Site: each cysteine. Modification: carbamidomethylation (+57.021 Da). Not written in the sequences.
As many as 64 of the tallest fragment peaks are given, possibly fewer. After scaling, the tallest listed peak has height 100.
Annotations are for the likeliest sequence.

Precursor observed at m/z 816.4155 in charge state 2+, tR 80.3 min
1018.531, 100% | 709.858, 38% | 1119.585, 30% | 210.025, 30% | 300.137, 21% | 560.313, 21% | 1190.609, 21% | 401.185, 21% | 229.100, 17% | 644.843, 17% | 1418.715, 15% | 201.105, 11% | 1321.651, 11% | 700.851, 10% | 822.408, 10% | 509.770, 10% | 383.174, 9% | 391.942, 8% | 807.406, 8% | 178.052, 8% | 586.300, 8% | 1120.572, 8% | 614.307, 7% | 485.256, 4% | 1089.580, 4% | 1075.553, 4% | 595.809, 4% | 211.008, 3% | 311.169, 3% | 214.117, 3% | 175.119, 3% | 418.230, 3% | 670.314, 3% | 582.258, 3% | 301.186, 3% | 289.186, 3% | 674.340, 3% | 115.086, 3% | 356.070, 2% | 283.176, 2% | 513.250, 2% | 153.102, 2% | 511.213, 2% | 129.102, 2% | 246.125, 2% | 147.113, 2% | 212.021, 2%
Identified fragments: y1 (175.119), y5 (560.313), y7 (822.408), y9 (1018.531), y9 2+ (509.770), y10 (1119.585), y11 (1190.609), y11 2+ (595.809), y12 (1321.651), y13 (1418.715), y13 2+ (709.858), b3 (214.117), b4 (311.169), b6 (513.250), b7 (614.307), y13-H2O 2+ (700.851), a4 (283.176), a6 (485.256), a7 (586.300), p-H2O 2+ (807.406), int PM-CO (201.105), int PM (229.100), int PMA (300.137), int PMAT (401.185)
Top candidate: GGVPMATPVFDGAKER
Estimated confidence: 0.99
PTMs: none
Elemental formula: C71H114N20O22S
Calculated mass: 1630.8137 Da
Share of listed intensity explained: 75%
Cleavages seen: 8 of 15
Protein match: DNA-directed RNA polymerase subunit beta (rpoB, Q51561)
Position in protein: 1193-1208
Protein's organism: Pseudomonas aeruginosa
Residues whose order the peaks leave open: G1-V3, P8-V9, F10-D11, G12-E15

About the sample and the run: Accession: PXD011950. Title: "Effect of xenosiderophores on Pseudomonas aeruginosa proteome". The sample analysed here came from Pseudomonas aeruginosa PAO1. The sample: strain: PAO1; material: cell lysate; medium: iron-starvation medium. Proteolysis: trypsin. Tandem mass spectra were obtained on Q Exactive.